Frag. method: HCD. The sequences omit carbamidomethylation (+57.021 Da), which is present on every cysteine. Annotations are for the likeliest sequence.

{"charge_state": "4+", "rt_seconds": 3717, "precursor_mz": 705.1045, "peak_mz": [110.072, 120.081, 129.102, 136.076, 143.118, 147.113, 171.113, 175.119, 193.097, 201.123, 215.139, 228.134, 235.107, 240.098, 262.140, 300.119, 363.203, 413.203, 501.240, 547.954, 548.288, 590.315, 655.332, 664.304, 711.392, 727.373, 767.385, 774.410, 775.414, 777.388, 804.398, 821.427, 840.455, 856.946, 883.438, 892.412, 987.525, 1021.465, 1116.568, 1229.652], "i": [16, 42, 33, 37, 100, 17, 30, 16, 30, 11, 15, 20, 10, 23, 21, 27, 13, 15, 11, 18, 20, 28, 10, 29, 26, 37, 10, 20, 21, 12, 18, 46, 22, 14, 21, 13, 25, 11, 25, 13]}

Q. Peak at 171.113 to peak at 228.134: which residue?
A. Observed 57.021, residue mass 57.021, matched to glycine (G).

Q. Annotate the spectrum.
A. 143.118 (a2) | 821.427 (y14^2) | 120.081 (F immonium) | 727.373 (y6) | 136.076 (Y immonium) | 129.102 (y1-H2O) | 171.113 (b2) | 590.315 (y5) | 300.119 (internal PSD) | 1116.568 (y9) | 987.525 (y8) | 840.455 (y7) | 262.140 (y2) | 228.134 (b3) | 548.288 (y14^3+i) | 547.954 (y14^3) | 147.113 (y1) | 110.072 (H immonium) | 413.203 (internal PSDL) | 856.946 (y15^2) | 1229.652 (y10) | 655.332 (internal PSDLLE)

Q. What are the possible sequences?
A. GIGYQSNKEQAPSDLLEFLHSQIDK - 99%

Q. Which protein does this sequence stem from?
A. Chondroitin sulfate N-acetylgalactosaminyltransferase 2 (CSGALNACT2, Q8N6G5), residues 106 to 130.